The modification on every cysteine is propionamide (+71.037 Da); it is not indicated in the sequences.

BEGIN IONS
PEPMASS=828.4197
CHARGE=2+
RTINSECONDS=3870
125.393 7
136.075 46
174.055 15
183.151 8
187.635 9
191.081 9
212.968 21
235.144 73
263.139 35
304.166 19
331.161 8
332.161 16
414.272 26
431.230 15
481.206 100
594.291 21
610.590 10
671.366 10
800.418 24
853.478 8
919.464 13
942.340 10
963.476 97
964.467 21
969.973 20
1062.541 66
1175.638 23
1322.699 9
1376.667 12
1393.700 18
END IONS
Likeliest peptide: YVW(+31.99)LVYEQEGPLK
ID confidence: 0.90
Other candidates: none found
PTMs: dioxidation on W3 | Monoisotopic mass: 1654.8243 Da | Precursor error: +0.3 ppm | Bonds covered: 7 of 12 | Source protein: Phosphatidylethanolamine-binding protein 1 (PEBP1, P13696) | Precursor neutral mass: 1654.825 Da | Order not fixed by the main ion series: Y1-V2, Q8-E9, G10-K13
Peak identities: {"imm. Y": 136.075, "a2": 235.144, "b2": 263.139, "int(W(+31.99)L-CO)": 304.166, "int(W(+31.99)L)": 332.161, "y4": 414.272, "int(VW(+31.99)L)": 431.230, "b3": 481.206, "b4": 594.291, "y6": 671.366, "y7": 800.418, "y8": 963.476, "y9": 1062.541, "y10": 1175.638, "y11-NH3": 1376.667, "y11": 1393.700}

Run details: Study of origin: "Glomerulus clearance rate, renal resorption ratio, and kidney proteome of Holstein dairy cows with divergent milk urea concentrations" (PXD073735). Sample organism: Bos taurus. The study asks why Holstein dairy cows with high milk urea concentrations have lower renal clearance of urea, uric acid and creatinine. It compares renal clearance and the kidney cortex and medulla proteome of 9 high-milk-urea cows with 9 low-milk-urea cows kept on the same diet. The peptides result from digestion with trypsin. For these measurements the instrument was Q Exactive HF.